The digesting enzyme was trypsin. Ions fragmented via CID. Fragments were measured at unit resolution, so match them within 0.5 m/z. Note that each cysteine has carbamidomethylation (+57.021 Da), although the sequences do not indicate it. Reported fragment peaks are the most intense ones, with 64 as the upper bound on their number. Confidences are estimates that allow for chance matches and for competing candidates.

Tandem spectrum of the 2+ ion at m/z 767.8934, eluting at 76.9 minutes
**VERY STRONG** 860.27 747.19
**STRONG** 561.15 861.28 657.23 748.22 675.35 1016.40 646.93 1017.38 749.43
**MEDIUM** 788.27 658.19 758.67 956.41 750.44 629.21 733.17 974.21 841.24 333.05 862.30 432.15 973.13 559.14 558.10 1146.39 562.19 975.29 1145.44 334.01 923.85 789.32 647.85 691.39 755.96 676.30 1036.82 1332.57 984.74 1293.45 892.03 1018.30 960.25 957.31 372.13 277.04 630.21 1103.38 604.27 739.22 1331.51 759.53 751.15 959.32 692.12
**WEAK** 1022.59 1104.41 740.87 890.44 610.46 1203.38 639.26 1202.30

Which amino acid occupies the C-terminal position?
Lysine, symbol K.

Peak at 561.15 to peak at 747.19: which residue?
The spacing comes out at 186.04. That corresponds to tryptophan (W), residue mass 186.08.

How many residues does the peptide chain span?
It contains 13 residues.

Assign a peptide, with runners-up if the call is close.
1. ELFEGVLWEVEGK | secure

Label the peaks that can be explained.
ion	m/z
y3	333.05
b3-H2O	372.13
y4	432.15
b5-H2O	558.10
y5	561.15
y5 13C	562.19
y11^2	646.93
b6-H2O	657.23
b6-H2O 13C	658.19
b6	675.35
b6 13C	676.30
y6	747.19
y6 13C	748.22
prec-H2O^2	758.67
b7	788.27
b7 13C	789.32
y7	860.27
y7 13C	861.28
b8-H2O	956.41
b8-H2O 13C	957.31
y8	959.32
y9	1016.40
b9	1103.38
b9 13C	1104.41
y10	1145.44
b11	1331.51

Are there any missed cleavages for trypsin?
None present.

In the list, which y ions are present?
y3, y4, y5, y6, y7, y8, y9, y10 and y11.

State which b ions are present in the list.
b6, b7, b9 and b11.

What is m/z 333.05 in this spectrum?
The identity of the m/z 333.05 peak is y3: the last 3 residues (EGK), charge 1+.